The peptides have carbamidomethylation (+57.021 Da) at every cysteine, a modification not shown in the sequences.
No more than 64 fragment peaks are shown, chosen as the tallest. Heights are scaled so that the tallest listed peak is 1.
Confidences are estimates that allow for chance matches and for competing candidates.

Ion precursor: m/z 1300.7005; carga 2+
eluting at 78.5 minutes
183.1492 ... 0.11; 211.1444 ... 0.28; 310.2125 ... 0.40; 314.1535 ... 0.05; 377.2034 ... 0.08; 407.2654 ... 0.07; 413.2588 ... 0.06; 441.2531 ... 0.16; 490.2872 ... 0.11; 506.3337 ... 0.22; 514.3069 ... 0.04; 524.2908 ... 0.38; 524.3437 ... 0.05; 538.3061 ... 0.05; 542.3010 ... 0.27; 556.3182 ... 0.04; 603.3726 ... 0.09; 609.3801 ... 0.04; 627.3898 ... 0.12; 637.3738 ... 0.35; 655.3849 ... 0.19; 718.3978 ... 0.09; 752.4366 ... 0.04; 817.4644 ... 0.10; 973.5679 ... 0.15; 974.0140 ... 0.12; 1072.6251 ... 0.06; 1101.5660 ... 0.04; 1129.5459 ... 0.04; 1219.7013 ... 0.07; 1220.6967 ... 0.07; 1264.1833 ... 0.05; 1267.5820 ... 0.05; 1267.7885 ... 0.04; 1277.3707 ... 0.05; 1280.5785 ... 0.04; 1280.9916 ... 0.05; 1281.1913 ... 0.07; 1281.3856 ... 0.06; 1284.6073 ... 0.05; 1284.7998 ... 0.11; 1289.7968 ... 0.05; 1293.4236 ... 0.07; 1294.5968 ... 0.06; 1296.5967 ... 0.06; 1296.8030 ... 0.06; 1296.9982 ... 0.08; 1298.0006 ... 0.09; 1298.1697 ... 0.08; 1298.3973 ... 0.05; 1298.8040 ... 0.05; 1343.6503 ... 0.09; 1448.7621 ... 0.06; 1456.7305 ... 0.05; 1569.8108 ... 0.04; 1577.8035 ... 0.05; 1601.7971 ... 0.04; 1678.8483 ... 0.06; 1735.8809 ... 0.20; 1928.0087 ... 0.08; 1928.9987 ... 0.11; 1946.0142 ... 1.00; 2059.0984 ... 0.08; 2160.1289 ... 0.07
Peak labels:
* 377.20 = y3 +TEK
* 490.29 = y4 +L
* 603.37 = y5 +I
* 718.40 = y6 +D
* 817.46 = y7 +V
* 1072.63 = y10 +VGV
* 1219.70 = y11 +F
* 1448.76 = y13 +ND
* 1577.80 = y14 +E
* 1678.85 = y15 +T
* 1735.88 = y16 +G
* 1946.01 = y18 +PI
* 2059.10 = y19 +L
* 2160.13 = y20 +T
* 211.14 = b2 +PL
* 310.21 = b3 +V
* 441.25 = b4 +M
* 542.30 = b5 +T
* 655.38 = b6 +L
* 752.44 = b7 +P
* 1928.01 = y18-H2O
* 1929.00 = y18-NH3
* 524.29 = b5-H2O
* 637.37 = b6-H2O
* 183.15 = a2
* 413.26 = a4
* 514.31 = a5
* 627.39 = a6
* 1220.70 = y11 isotope
Likeliest peptide: PLVMTLPIGTENDFVGVVDILTEK - confident, 99%
Formula: C118H194N26O37S
Matched intensity: 67%
Bonds covered: 17 of 23
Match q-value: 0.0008
From protein: Elongation factor G 1 (fusA, P28371)
Residues: 157-180
Organism: Synechocystis sp.
Residues whose order the peaks leave open: P1-L2, N12-D13, V15-V17, T22-K24

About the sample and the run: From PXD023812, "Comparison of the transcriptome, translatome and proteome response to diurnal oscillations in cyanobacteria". Sample origin: Synechocystis sp. PCC 6803 substr. GT-I. The sample: strain: PCC 6803 substrain GT-I; material: cells; medium: BG-11; setting: turbidostat photobioreactor, artificial day-night light regime, 7% CO2. Digestion was done with trypsin. Measured on Q Exactive HF (HCD).